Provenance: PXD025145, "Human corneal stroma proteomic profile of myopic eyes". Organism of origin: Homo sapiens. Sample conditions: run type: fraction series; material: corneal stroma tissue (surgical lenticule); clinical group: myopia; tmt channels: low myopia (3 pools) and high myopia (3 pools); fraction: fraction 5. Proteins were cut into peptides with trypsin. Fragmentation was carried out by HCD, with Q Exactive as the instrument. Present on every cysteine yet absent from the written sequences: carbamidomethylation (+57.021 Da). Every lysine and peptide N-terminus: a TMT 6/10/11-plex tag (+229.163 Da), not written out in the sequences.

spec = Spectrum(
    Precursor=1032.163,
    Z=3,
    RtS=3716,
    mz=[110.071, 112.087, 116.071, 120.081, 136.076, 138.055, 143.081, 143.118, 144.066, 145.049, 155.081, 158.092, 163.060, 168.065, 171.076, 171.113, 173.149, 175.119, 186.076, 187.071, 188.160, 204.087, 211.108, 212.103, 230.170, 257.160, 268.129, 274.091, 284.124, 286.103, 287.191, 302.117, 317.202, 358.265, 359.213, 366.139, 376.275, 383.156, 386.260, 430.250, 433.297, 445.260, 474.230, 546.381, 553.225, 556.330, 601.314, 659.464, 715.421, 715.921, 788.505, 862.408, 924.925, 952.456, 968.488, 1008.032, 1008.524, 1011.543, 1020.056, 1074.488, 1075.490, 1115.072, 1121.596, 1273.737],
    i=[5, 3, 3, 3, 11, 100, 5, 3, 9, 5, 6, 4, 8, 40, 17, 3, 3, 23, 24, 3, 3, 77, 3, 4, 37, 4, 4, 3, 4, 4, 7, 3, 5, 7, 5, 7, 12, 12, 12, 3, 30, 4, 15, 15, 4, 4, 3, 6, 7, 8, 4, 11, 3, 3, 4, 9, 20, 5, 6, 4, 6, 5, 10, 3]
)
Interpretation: EAGN[Glycan:HexNAc2Hex4]ITTDGYEILGK via the M+1 peak
Confidence in the match: fairly confident
Monoisotopic mass: 3092.4689 Da; Cleavages seen: 8 of 14; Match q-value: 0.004; Protein match: Collagen alpha-1(XII) chain (COL12A1, Q99715); Precursor neutral mass: 3093.467 Da (M+1 peak)
Peak identities: 376.275 y1, 433.297 y2, 546.381 y3, 659.464 y4, 788.505 y5, 359.213 b1, 430.250 b2, 601.314 b4, 358.265 y1-H2O, 138.055 oxonium HexNAc fragment, 144.066 oxonium HexNAc fragment, 168.065 oxonium HexNAc-2H2O, 186.076 oxonium HexNAc-H2O, 204.087 oxonium HexNAc, 366.139 oxonium HexHexNAc, 1020.056 Y0^2, 1121.596 Y1^2, 143.118 int(LG-CO), 171.113 int(LG), 136.076 imm Y, 230.170 whole tag